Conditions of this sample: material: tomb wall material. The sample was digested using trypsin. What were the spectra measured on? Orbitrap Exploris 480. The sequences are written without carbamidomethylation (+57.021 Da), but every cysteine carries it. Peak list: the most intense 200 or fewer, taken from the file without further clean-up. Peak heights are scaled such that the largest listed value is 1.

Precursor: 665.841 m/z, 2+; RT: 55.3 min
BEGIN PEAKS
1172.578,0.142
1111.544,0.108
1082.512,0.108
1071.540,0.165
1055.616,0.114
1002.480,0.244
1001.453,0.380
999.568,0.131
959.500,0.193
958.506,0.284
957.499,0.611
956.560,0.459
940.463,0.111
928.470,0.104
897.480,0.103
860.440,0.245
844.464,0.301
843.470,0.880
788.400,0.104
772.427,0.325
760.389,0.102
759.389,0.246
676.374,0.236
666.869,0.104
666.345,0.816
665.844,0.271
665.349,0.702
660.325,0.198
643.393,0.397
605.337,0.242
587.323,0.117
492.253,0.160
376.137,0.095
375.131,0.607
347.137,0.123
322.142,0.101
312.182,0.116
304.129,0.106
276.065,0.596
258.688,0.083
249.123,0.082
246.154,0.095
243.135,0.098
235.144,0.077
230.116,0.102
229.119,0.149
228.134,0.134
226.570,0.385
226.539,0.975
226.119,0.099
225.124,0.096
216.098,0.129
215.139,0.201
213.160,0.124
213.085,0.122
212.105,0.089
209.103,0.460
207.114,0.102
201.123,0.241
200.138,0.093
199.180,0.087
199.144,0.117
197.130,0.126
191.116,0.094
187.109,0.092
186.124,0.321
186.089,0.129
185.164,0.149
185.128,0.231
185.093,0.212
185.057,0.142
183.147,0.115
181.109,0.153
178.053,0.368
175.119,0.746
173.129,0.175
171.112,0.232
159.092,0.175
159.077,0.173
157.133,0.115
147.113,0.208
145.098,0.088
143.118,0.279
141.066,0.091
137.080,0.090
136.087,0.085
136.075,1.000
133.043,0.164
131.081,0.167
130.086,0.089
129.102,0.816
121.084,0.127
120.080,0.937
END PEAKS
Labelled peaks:
* 133.043 = a1
* 175.119 = y1
* 246.154 = y2
* 276.065 = b2
* 347.137 = a3
* 375.131 = b3
* 376.137 = b3 13C
* 643.393 = y7
* 665.844 = p^2+
* 772.427 = y8
* 843.470 = y9
* 956.560 = y10
* 1055.616 = y11
Peptide call: CDVIAEGVVAAAR
Chance of being right: 0.99
Modified residues: only the fixed ones
Calculated mass: 1329.6711 Da
Bond coverage: 7 of 12
Residues whose order the peaks leave open: C1-D2, G7-A11